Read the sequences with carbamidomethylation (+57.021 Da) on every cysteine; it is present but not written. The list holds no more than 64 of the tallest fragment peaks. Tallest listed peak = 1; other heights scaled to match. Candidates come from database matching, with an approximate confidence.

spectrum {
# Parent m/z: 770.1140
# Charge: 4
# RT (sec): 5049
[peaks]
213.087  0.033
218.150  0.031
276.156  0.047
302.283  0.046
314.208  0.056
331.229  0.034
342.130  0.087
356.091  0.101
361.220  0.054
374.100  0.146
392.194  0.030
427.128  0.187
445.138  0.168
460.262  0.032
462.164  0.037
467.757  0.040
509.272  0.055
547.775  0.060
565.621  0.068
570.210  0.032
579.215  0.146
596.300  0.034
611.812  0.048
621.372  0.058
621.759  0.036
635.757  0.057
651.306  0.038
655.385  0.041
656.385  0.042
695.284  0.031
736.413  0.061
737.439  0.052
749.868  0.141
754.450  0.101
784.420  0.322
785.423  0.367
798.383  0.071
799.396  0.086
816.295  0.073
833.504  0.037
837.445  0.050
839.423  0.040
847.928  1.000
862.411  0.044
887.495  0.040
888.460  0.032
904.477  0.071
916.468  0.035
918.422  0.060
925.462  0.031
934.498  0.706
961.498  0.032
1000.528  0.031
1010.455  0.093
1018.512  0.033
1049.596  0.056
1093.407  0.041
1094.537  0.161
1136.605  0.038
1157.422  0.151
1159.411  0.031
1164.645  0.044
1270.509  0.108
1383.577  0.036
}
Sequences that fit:
#1 YRDM[Oxidation]M[Oxidation]SPEDIIPVFEGVFVASSDERR: probable
Theoretical neutral mass: 3076.4270 Da; Precursor mass error: -0.0 ppm; Intensity explained: 35%; Cleavages seen: 8 of 25; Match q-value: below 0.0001; Protein's organism: Ectocarpus siliculosus
Assignments: 460.262 [y(3)+], 611.812 [y(11)++], 749.868 [y(13)++], 799.396 [y(14)++], 847.928 [y(15)++], 565.621 [y(15)+++], 904.477 [y(16)++], 816.295 [b(6)+], 1157.422 [b(9)+], 579.215 [b(9)++], 1270.509 [b(10)+], 635.757 [b(10)++], 839.423 [y(15)-NH3++], 570.210 [b(9)-H2O++], 342.130 [int. PED]
Further peaks fit a co-eluting peptide: TVLLGGGGVPPGSAVSGL (2+, m/z 769.43): 276.156 [y(3)+], 314.208 [b(3)+], 754.450 [b(9)+], 784.420 [y(9)+]

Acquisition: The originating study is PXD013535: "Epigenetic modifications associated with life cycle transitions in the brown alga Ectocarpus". Source species: Ectocarpus siliculosus. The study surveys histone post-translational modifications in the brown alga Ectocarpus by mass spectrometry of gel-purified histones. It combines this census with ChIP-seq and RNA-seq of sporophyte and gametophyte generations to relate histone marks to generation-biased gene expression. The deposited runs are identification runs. Sample conditions: strain: Ec32; material: histones from isolated nuclei; extract: acid-extracted histones, SDS-PAGE gel band, protease digest. enzyme=trypsin. Instrument: Q Exactive HF-X (fragmentation by HCD).